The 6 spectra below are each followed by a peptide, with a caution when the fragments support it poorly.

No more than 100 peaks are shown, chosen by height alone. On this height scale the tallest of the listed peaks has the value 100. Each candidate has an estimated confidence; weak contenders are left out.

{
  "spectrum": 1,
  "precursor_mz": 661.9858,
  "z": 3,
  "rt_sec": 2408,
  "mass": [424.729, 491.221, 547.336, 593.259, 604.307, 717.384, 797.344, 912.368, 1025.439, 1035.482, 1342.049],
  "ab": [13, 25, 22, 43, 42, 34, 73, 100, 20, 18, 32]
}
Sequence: TM[Oxidation]LELLNQLDGFSSDER (prob. 90%)
Ion assignments:
* 491.22 = b(4)+
* 593.26 = y(5)+
* 604.31 = b(5)+
* 717.38 = b(6)+
* 797.34 = y(7)+
* 912.37 = y(8)+
* 1025.44 = y(9)+

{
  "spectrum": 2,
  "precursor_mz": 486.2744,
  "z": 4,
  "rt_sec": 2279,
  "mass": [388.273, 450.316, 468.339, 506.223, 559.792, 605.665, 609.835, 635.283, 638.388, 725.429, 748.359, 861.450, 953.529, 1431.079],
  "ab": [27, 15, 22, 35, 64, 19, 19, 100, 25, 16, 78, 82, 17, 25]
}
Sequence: ARYDEIIKEVSSYLKK (prob. 90%)
Ion assignments:
* 559.79 = b(9)++
* 635.28 = b(5)+
* 638.39 = y(5)+
* 725.43 = y(6)+
* 748.36 = b(6)+
* 861.45 = b(7)+
* 953.53 = y(8)+

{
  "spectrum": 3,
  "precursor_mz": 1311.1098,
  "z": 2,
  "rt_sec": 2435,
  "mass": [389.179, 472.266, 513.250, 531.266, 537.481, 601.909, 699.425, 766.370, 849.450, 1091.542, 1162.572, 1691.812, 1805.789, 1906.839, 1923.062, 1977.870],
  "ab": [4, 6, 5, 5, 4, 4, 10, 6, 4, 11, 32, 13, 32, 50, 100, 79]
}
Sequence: TAGGPFIATSYDYDAPLDEYGLER (prob. 90%)
Ion assignments:
* 513.25 = b(6)-H2O+
* 531.27 = b(6)+
* 766.37 = y(6)+
* 1091.54 = y(9)+
* 1162.57 = y(10)+
* 1805.79 = y(15)+
* 1906.84 = y(16)+
* 1977.87 = y(17)+

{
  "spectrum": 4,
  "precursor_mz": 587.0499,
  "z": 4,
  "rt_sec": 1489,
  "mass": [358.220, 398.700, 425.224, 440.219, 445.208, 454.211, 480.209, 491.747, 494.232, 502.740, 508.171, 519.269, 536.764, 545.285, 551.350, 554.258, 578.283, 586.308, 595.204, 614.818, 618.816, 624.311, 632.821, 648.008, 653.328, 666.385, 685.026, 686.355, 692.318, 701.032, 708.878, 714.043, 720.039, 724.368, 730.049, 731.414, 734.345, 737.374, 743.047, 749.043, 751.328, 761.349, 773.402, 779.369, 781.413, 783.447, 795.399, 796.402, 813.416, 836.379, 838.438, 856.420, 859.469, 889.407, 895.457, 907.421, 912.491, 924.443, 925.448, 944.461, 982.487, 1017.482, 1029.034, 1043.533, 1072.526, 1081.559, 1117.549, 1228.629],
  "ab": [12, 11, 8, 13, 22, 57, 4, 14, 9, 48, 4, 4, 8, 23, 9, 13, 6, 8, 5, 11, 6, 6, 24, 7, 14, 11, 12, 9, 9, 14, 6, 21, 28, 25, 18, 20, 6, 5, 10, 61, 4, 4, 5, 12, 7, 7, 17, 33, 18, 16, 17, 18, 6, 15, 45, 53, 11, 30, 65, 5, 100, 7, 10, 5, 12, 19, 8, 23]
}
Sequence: GVHFHNSQPLFVSGGDDYKIK (prob. 99%)
Ion assignments:
* 445.21 = b(8)-H2O++
* 454.21 = b(8)++
* 491.75 = y(9)++
* 494.23 = b(9)-NH3++
* 502.74 = b(9)++
* 551.35 = y(4)+
* 578.28 = b(5)+
* 614.82 = y(11)++
* 624.31 = b(11)-NH3++
* 632.82 = b(11)++
* 666.39 = y(5)+
* 761.35 = b(7)-H2O+
* 779.37 = b(7)+
* 781.41 = y(6)+
* 838.44 = y(7)+
* 889.41 = b(8)-H2O+
* 895.46 = y(8)+
* 907.42 = b(8)+
* 944.46 = y(17)-NH3++
* 982.49 = y(9)+
* 1081.56 = y(10)+
* 1117.55 = b(10)+
* 1228.63 = y(11)+
Likely co-fragmented peptide: VFEAAVEYSR [z=2] - y(4)+ 554.26, y(5)+ 653.33, y(6)+ 724.37, y(7)+ 795.40, y(8)+ 924.44

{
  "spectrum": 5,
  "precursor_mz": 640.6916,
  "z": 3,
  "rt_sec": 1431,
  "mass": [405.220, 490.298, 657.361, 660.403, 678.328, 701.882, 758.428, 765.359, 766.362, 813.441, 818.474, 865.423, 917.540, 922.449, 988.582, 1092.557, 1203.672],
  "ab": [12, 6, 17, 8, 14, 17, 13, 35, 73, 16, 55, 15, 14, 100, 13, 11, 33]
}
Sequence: IYQLAQGGTAVGTGLNTKK (prob. 70%); or LYQLAQGGTAVGTGLNTKK (prob. 20%)
Ion assignments (first sequence):
* 490.30 = y(4)+
* 657.36 = y(14)-H2O++
* 660.40 = y(6)+
* 701.88 = y(15)++
* 758.43 = y(16)++
* 813.44 = y(17)-H2O++
* 818.47 = y(8)+
* 917.54 = y(9)+
* 988.58 = y(10)+
* 1203.67 = y(13)+

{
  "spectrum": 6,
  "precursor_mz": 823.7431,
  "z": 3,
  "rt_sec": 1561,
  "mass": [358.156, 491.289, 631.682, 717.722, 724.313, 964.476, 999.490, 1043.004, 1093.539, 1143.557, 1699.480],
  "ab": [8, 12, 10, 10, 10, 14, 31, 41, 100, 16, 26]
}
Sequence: SPVTSAEVSQDGRYITTADGSTVK (prob. 60%); or other (prob. 40%)
Ion assignments:
* 491.29 = y(5)+
* 999.49 = y(19)++
* 1043.00 = y(20)++
* 1093.54 = y(21)++

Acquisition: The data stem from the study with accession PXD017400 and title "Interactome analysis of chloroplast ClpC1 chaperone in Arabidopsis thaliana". Species of origin: Arabidopsis thaliana. Strep-Tactin XT affinity purification, SDS-PAGE, 6 gel slices per lane, in-gel trypsin digestion, nanoLC C18 100 min gradient, Q Exactive data-dependent MS/MS. The proteins underwent trypsin digestion. The mass spectrometer was Q Exactive.